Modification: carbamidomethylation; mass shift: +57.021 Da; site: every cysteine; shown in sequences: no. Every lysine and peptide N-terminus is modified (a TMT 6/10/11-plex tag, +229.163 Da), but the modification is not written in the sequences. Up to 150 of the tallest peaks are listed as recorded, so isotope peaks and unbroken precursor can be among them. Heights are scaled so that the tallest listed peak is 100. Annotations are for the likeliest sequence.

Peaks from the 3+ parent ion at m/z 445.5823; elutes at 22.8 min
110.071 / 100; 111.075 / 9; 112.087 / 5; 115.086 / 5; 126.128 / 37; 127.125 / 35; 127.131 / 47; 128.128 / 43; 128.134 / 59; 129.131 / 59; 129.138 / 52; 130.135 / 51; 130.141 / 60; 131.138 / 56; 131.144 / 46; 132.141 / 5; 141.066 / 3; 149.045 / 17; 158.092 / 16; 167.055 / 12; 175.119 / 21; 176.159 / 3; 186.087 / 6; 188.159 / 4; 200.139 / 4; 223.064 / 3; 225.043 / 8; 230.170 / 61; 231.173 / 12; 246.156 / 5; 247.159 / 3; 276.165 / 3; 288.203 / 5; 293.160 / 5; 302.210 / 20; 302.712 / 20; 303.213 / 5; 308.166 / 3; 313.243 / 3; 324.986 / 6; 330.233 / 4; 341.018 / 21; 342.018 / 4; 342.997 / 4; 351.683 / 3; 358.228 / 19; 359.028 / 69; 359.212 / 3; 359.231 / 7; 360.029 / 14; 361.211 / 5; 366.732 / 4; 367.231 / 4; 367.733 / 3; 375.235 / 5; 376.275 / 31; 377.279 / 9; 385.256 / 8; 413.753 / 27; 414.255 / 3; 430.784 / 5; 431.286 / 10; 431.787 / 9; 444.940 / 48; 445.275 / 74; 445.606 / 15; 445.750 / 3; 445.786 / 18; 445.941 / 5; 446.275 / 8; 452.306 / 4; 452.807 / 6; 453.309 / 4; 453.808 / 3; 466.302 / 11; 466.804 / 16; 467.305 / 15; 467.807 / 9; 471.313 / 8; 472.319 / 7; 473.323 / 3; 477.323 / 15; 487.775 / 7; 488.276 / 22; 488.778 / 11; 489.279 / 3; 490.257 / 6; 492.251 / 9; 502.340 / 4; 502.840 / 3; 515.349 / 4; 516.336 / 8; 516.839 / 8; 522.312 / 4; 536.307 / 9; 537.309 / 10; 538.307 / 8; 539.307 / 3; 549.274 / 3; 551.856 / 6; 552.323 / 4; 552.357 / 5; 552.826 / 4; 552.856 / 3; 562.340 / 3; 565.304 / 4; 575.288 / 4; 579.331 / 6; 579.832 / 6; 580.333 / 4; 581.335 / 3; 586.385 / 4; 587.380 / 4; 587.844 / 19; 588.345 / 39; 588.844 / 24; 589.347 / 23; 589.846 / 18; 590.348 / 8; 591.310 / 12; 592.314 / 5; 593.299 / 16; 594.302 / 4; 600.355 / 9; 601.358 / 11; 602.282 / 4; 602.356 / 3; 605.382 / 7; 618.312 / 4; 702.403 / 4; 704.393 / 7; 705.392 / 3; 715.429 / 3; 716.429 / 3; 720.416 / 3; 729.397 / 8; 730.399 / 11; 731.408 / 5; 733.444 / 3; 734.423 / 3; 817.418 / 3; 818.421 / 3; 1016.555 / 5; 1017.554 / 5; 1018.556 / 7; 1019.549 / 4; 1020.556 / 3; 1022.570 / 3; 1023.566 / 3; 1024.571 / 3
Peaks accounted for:
| m/z | ion |
|---|---|
| 376.275 | y1 +K |
| 477.323 | y2 +T |
| 605.382 | y3 +Q |
| 361.211 | b1 +M |
| 492.251 | b2 +M |
| 593.299 | b3 +T |
| 575.288 | b3-H2O |
| 565.304 | a3 |
| 110.071 | imm. H |
| 230.170 | whole tag |
| 126.128 | reporter |
| 127.125 | reporter |
| 127.131 | reporter |
| 128.128 | reporter |
| 128.134 | reporter |
| 129.131 | reporter |
| 129.138 | reporter |
| 130.135 | reporter |
| 130.141 | reporter |
| 131.138 | reporter |
| 131.144 | reporter |
| 111.075 | imm. H isotope |
| 132.141 | reporter isotope |
| 231.173 | whole tag isotope |
| 377.279 | y1 isotope |
| 594.302 | b3 isotope |
Matches:
1. MMTHQTK, confident
Modified residues: only the fixed ones
Mass error: -0.1 ppm
Matched intensity: 43%
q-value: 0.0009
Order not fixed by the main ion series: none

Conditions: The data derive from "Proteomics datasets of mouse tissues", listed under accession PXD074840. Species sampled: Mus musculus. Conditions of this sample: strain: C57BL/6N; sex: male and female mixed in TMT set. The protease used was trypsin. Measured on Orbitrap Exploris 240 (HCD).